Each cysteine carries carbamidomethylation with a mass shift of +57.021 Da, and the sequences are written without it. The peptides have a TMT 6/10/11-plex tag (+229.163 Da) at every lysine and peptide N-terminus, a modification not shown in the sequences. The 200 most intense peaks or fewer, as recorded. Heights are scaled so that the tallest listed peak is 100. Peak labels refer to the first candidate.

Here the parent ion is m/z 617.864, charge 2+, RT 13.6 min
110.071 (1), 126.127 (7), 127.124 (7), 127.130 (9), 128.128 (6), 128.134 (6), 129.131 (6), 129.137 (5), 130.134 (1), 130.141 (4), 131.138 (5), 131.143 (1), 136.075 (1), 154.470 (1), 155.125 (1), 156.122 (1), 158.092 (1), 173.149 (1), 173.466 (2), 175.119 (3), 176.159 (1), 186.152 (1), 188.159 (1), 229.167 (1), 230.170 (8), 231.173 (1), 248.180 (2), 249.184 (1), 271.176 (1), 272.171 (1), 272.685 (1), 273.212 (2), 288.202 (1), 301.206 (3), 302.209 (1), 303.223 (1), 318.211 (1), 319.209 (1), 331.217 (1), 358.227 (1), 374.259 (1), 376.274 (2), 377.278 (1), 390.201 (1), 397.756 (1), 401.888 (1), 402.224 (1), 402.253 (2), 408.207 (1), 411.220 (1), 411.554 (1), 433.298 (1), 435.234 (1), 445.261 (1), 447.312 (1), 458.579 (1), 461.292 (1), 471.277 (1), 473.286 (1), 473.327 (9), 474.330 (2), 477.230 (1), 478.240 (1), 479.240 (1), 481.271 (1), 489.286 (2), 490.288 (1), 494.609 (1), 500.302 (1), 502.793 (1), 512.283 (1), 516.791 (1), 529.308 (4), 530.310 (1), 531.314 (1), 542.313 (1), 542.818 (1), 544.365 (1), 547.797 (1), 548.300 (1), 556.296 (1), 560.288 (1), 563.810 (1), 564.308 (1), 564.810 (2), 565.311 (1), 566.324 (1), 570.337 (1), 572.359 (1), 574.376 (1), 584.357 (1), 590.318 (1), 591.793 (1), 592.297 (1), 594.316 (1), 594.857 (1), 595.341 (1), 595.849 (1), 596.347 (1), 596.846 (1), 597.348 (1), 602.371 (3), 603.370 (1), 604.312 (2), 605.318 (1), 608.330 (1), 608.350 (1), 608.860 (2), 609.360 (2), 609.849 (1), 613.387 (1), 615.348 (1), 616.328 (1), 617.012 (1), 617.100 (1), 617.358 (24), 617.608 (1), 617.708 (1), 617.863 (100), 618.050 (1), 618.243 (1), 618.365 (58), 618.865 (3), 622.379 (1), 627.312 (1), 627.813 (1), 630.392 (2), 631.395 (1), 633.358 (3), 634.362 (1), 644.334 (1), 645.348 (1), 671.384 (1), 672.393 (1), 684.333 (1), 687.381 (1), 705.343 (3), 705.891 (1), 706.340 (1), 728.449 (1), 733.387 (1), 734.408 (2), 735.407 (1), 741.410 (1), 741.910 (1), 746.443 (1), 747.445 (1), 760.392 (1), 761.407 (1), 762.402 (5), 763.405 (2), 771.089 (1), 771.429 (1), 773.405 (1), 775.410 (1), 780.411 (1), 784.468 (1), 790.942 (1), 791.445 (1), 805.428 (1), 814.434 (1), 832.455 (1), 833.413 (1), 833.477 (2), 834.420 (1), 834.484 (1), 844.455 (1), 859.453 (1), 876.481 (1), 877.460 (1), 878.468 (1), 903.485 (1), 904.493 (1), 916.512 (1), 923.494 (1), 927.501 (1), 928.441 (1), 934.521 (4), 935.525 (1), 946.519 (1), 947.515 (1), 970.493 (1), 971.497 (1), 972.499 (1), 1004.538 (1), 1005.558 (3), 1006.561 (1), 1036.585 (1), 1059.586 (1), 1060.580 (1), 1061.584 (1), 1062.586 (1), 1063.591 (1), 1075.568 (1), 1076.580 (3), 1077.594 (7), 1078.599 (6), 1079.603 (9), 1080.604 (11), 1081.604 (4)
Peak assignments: 376.274: y1 +K, 473.327: y2 +P, 633.358: y3 +C, 746.443: y4 +L, 833.477: y5 +S, 934.521: y6 +T, 301.206: b1 +A, 402.253: b2 +T, 489.286: b3 +S, 602.371: b4 +L, 762.402: b5 +C, 859.453: b6 +P, 615.348: y3-H2O, 916.512: y6-H2O, 471.277: b3-H2O, 584.357: b4-H2O, 273.212: a1, 374.259: a2, 461.292: a3, 574.376: a4, 734.408: a5, 608.860: precursor-H2O 2+, 617.863: precursor 2+, 230.170: tag ion, 126.127: reporter ion, 127.124: reporter ion, 127.130: reporter ion, 128.128: reporter ion, 128.134: reporter ion, 129.131: reporter ion, 129.137: reporter ion, 130.134: reporter ion, 130.141: reporter ion, 131.138: reporter ion, 131.143: reporter ion, 231.173: tag ion isotope, 302.209: b1 isotope, 377.278: y1 isotope, 474.330: y2 isotope, 490.288: b3 isotope, 603.370: b4 isotope, 609.360: precursor-H2O 2+ isotope, 618.365: precursor 2+ isotope, 618.865: precursor 2+ 2nd isotope, 634.362: y3 isotope, 735.407: a5 isotope, 747.445: y4 isotope, 763.405: b5 isotope, 834.484: y5 isotope, 935.525: y6 isotope
Match: ATSLCPK 0.99
PTMs: only the fixed ones
Formula: C48[13C]8H97N11[15N]2O15S
Calculated mass: 1233.7157 Da
Bonds covered: 6 of 6
Observed mass: 1233.713 Da
Order not shown by the fragments: none
Probable second peptide in the scan: TASDTQLIR (2+), giving 175.119: y1, 288.202: y2, 604.312: b4, 630.392: y5, 832.455: y7, 833.413: b6, 903.485: y8, 1059.586: b8

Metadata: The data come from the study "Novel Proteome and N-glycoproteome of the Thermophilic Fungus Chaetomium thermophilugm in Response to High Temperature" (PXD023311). Origin (species): Thermochaetoides thermophila. The study asks how the thermophilic fungus Chaetomium thermophilum adapts to high temperature. Mycelia grown for 3 days at the minimum, optimum and maximum growth temperatures (30, 50 and 55 °C) were compared by TMT-labelled quantitative proteomics and HILIC-enriched N-glycoproteomics. Experimental condition: strain: CGMCC 3.17990; material: mycelium; medium: CCM medium; time: 3 days growth; temperature: 30, 50 and 55 °C mixed in one TMT set; fraction: 17. Enzyme used for proteolysis: trypsin. The instrument in this experiment was Q Exactive Plus; ions were fragmented by HCD.